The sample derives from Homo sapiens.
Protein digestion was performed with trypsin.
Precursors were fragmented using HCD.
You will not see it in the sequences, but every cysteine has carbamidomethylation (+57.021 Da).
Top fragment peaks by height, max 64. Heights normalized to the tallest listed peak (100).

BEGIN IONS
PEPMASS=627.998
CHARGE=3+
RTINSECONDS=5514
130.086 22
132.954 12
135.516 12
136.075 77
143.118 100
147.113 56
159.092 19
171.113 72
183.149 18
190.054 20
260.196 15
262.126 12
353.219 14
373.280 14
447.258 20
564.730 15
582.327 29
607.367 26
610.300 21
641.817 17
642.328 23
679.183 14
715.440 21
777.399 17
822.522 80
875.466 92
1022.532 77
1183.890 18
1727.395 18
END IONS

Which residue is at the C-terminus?
Lysine (K).

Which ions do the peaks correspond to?
y1 +K at 147.113, y2 +L at 260.196, y3 +L at 373.280, y6 +DQV at 715.440, y7 +C at 875.466, y8 +F at 1022.532, b2 +AV at 171.113, y1-NH3 at 130.086, b7-H2O at 582.327, a2 at 143.118, imm(Y) at 136.075

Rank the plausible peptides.
- AVLAASSPYFCDQVLLK, 99%